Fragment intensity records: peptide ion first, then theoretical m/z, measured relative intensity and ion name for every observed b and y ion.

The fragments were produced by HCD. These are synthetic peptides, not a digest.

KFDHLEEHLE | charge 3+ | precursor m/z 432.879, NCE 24
148.060 57 y1
261.145 33 y2
264.632 16 b4²⁺
321.174 8 b5²⁺
385.190 20 y6²⁺
385.695 9 b6²⁺
398.203 5 y3
453.719 12 y7²⁺
511.233 42 y8²⁺
518.746 82 b8²⁺
527.246 12 y4
528.257 24 b4
575.288 25 b9²⁺
584.767 100 y9²⁺
656.289 27 y5
769.373 11 y6
770.383 6 b6
899.426 6 b7

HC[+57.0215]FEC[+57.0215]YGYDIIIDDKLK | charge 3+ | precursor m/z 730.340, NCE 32
147.113 6 y1
260.197 5 y2
298.097 11 b2
367.623 2 b5²⁺
388.292 9 y3
422.761 2 y7²⁺
445.165 6 b3
477.665 2 b7²⁺
503.319 12 y4
574.208 12 b4
618.346 22 y5
731.430 100 y6
734.238 23 b5
844.514 40 y7
897.302 14 b6
954.323 27 b7
957.598 11 y8
1072.625 12 y9
1232.414 25 b9
1235.688 1 y10
1292.710 6 y11
1345.498 6 b10

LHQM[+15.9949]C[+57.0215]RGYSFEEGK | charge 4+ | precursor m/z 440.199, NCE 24
147.113 7 y1
204.134 21 y2
251.150 15 b2
305.148 5 y5²⁺
333.177 25 y3
379.209 4 b3
383.836 8 b9³⁺
421.692 1 b6²⁺
450.202 8 b7²⁺
462.219 48 y4
531.734 36 b8²⁺
575.250 100 b9²⁺
609.288 14 y5
616.772 3 y10²⁺
648.784 22 b10²⁺
696.320 3 y6
713.306 5 b11²⁺

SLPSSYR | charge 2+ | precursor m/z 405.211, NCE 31
175.119 12 y1
201.123 13 b2
305.153 74 y5²⁺
338.182 2 y2
425.214 18 y3
512.246 65 y4
609.299 100 y5

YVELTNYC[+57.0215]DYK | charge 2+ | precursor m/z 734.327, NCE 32
147.113 11 y1
263.139 100 b2
310.176 38 y2
392.182 46 b3
425.203 18 y3
505.266 4 b4
585.234 47 y4
606.313 1 b5
748.297 33 y5
862.340 35 y6
963.388 76 y7
1076.472 43 y8
1205.514 78 y9
1304.583 7 y10

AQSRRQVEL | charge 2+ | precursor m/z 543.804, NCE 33
132.102 14 y1
200.103 43 b2
261.145 7 y2
300.172 21 b5²⁺
364.202 21 b6²⁺
413.736 14 b7²⁺
443.236 7 b4
444.257 7 y7²⁺
478.257 100 b8²⁺
599.337 7 b5
644.373 14 y5

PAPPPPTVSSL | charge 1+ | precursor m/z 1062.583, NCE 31
169.097 2 b2
266.150 3 b3
363.203 4 b4
603.335 2 y6
700.388 32 y7
757.424 2 b8
797.440 29 y8
894.493 100 y9

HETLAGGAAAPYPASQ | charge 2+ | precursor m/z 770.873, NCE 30
147.076 19 y1
234.108 43 y2
267.109 5 b2
305.146 4 y3
368.156 4 b3
402.198 100 y4
404.701 4 b9²⁺
440.220 4 b10²⁺
481.241 4 b4
488.746 2 b11²⁺
552.278 8 b5
565.262 4 y5
570.278 1 b12²⁺
609.299 4 b6
618.804 1 b13²⁺
662.314 22 y6
666.321 4 b7
733.352 6 y7
737.358 11 b8
808.395 24 b9
879.432 53 b10
976.485 4 b11
1139.548 28 b12
1307.638 4 b14
1394.670 2 b15

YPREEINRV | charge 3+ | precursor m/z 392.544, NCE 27
388.230 6 y3
458.254 6 y7²⁺
501.314 3 y4
506.780 100 y8²⁺
675.310 2 b5